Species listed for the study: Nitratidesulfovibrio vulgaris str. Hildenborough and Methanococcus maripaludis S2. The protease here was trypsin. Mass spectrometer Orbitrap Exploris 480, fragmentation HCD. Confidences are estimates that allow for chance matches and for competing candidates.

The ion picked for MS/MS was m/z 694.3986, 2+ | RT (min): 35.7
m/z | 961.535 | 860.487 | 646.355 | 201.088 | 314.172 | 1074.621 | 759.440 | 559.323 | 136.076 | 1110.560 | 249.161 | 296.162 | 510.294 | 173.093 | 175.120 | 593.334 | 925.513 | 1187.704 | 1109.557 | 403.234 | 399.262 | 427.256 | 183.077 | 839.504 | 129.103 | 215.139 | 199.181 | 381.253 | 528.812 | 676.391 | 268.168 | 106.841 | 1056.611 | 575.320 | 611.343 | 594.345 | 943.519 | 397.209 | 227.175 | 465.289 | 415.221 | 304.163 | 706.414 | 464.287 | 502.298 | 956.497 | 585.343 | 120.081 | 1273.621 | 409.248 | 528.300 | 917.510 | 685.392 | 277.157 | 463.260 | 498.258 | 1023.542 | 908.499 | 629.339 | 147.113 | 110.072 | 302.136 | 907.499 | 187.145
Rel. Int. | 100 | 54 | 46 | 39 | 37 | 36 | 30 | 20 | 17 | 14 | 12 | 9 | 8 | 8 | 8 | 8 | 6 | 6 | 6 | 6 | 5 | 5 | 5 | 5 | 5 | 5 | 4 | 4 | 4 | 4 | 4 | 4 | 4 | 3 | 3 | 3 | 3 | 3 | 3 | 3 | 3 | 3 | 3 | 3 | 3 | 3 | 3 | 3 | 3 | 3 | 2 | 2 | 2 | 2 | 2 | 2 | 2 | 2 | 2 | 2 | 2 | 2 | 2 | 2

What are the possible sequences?
EALLTTLSGVVER (confident, 99%)

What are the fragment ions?
* 173.093 = a2
* 175.120 = y1
* 183.077 = b2-H2O
* 187.145 = int(LT-CO)
* 199.181 = int(LL-CO)
* 201.088 = b2
* 215.139 = int(LT)
* 227.175 = int(LL)
* 296.162 = b3-H2O
* 304.163 = y2
* 314.172 = b3
* 399.262 = a4
* 403.234 = y3
* 409.248 = b4-H2O
* 427.256 = b4
* 502.298 = y4
* 510.294 = b5-H2O
* 528.300 = b5
* 528.812 = y10-H2O++
* 559.323 = y5
* 611.343 = b6-H2O
* 646.355 = y6
* 685.392 = precursor-H2O++
* 759.440 = y7
* 860.487 = y8
* 943.519 = y9-H2O
* 961.535 = y9
* 1056.611 = y10-H2O
* 1074.621 = y10
* 1187.704 = y11

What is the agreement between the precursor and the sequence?
The error is +7.8 ppm relative to the theoretical m/z of 694.3932.

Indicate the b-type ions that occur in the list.
b2, b3, b4 and b5.